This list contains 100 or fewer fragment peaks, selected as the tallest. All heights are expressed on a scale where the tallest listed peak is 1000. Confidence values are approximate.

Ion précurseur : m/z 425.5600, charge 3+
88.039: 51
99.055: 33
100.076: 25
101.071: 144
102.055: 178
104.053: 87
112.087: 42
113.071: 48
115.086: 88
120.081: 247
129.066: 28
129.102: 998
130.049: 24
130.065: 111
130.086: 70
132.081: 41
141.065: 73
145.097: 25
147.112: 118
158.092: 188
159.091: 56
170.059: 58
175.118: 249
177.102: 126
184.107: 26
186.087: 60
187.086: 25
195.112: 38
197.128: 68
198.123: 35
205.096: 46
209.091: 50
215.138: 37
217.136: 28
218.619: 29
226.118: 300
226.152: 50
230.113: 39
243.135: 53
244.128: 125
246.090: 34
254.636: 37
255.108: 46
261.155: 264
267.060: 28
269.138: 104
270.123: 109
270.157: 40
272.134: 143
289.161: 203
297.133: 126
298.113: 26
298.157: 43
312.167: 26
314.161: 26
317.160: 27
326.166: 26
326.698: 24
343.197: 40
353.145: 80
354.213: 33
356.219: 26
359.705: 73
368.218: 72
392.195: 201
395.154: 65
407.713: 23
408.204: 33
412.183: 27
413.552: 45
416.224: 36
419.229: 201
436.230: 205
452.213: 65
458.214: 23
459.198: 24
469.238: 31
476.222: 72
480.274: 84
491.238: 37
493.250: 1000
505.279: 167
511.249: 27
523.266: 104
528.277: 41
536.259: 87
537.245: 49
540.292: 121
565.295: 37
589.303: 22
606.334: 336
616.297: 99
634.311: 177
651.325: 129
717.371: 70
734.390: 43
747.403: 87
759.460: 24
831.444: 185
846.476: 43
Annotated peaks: {"175.118": "y1+", "289.161": "y2+", "436.230": "y3+", "218.619": "y3++", "493.250": "y4+", "606.334": "y5+", "734.390": "y6+", "831.444": "y7+", "416.224": "y7++", "480.274": "y8++", "158.092": "y1-NH3+", "272.134": "y2-NH3+", "476.222": "y4-NH3+", "589.303": "y5-NH3+", "717.371": "y6-NH3+", "407.713": "y7-NH3++", "523.266": "b4-H2O+", "651.325": "b5-H2O+", "326.166": "b5-H2O++", "102.055": "a1+", "354.213": "int(KPQ)", "540.292": "int(WKPQ)", "101.071": "Imm-Q", "112.087": "Imm-R-NH3", "120.081": "Imm-F", "159.091": "Imm-W"}
Proposed sequence: Q[+0.9840]WKPQLGFNR (0.98)
Modified residues: deamidation on Q1
Elemental formula: C59H87N17O15
Cleavages seen: 8 of 9
From protein: 5'-3' exoribonuclease 2 (XRN2, Q9H0D6)
Taxon: Homo sapiens

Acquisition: Sample source (organism): Homo sapiens. Recorded for this sample: material: cultured cells; fraction: HILIC fraction 11. Enzyme used for proteolysis: trypsin. Fragment ions were generated by HCD.